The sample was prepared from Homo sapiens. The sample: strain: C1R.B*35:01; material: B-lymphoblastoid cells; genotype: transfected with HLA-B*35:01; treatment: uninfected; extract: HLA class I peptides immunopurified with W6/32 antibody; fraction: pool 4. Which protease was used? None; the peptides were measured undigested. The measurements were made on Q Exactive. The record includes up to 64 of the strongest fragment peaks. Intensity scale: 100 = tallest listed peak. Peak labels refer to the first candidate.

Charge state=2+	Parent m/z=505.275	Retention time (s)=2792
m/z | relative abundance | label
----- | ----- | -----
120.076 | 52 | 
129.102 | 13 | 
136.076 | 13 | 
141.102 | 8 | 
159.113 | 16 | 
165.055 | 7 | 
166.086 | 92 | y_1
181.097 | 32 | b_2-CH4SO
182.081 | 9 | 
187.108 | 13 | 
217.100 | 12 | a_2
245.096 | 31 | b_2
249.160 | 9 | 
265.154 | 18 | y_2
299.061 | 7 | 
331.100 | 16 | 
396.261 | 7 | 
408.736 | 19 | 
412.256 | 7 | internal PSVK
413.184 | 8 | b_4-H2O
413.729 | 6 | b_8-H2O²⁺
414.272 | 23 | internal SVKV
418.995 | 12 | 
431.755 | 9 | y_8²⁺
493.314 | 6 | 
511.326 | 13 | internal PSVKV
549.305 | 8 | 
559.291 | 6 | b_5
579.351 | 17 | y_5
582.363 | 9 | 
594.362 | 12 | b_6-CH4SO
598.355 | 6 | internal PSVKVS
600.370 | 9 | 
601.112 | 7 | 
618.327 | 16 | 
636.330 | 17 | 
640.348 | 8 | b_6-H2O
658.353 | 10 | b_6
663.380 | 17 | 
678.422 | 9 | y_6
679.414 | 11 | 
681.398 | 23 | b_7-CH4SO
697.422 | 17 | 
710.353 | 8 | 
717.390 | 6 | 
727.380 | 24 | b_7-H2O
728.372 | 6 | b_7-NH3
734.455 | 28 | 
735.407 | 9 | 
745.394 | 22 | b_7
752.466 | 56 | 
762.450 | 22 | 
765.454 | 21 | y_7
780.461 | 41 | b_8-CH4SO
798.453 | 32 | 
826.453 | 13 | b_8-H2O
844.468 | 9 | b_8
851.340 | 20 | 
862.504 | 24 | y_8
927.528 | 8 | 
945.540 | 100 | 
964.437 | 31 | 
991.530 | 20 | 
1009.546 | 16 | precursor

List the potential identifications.
1) M(ox)PSVKVSVF	0.99

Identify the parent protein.
ATP-dependent RNA helicase DDX39A (DDX39A, O00148), residues 139 to 147.

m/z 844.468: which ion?
The peak at m/z 844.468 comes from b_8, that is, the first 8 residues (MPSVKVSV), charge 1+.